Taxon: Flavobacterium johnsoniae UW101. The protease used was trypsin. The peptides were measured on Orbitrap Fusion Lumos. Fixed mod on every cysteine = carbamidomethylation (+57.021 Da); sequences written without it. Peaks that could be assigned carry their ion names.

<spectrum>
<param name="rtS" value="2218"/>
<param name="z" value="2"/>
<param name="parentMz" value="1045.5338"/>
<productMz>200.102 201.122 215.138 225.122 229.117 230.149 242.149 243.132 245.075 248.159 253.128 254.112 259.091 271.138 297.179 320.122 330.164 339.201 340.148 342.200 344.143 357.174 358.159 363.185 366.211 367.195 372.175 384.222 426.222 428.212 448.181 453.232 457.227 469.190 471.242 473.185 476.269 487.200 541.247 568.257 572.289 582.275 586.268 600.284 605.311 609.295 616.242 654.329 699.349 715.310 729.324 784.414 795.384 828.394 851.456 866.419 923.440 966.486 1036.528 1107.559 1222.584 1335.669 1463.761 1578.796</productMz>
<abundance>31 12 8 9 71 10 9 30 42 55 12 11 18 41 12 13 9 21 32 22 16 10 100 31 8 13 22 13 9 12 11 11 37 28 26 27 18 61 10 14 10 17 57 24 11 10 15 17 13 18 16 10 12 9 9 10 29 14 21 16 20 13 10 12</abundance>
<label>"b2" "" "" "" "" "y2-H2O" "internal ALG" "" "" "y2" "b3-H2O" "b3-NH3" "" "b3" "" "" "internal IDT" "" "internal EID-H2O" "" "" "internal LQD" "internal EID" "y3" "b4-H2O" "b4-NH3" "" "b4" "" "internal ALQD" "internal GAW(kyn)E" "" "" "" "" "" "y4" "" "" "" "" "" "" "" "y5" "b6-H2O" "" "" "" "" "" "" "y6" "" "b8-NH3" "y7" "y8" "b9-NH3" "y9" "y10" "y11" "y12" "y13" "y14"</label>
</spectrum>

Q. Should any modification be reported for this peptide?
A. Modified: yes (oxidation to kynurenine on W14).

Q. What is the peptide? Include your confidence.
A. QAALQDKIDALGAW(kyn)EIDTK
Match probability: 90%
Close rivals: none

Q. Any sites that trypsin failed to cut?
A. No cut occurred after K7, so the count is 1.

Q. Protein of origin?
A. Energy-dependent translational throttle protein EttA (ettA, A5FFT5), residues 134 to 152.

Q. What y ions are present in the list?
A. y2, y3, y4, y5, y6, y7, y8, y9, y10, y11, y12, y13 and y14.